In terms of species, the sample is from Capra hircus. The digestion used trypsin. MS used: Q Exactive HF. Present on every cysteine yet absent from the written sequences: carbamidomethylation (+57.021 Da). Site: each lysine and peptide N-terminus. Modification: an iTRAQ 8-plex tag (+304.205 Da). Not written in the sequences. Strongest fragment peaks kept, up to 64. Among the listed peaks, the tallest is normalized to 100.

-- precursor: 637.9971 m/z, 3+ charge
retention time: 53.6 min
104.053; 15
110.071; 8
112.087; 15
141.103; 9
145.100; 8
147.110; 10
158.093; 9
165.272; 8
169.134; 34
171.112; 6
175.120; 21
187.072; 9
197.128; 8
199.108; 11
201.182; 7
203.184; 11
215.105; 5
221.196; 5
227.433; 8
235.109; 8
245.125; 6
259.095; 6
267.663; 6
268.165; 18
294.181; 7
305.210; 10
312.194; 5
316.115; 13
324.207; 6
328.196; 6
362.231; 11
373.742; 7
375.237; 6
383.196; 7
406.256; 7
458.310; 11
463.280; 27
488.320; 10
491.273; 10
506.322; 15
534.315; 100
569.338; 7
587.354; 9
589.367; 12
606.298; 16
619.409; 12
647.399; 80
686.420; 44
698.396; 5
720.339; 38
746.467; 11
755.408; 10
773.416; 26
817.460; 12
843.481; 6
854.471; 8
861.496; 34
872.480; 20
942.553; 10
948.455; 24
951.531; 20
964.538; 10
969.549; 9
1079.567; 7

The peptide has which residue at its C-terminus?
R, arginine.

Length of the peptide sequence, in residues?
14 residues long.

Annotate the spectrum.
175.12 [y1], 375.24 [y3], 488.32 [y4], 589.37 [y5], 686.42 [y6], 817.46 [y7], 964.54 [y8], 1079.57 [y9], 362.23 [b1], 491.27 [b2], 606.30 [b3], 720.34 [b4], 948.46 [b6], 158.09 [y1-NH3], 245.13 [y2-NH3], 463.28 [a2], 294.18 [int. PTI-H2O], 312.19 [int. PTI], 104.05 [M immonium], 112.09 [R-NH3 immonium]

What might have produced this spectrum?
GEDNIDFMPTILSR - 0.99

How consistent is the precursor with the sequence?
Compared with the calculated m/z (637.9978), the error amounts to -1.0 ppm.

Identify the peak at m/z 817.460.
Ion: y7. m/z: 817.460. Corresponds to the last 7 residues (MPTILSR), charge 1+.

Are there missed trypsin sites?
Missed sites: 0.

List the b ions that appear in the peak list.
b1, b2, b3, b4 and b6.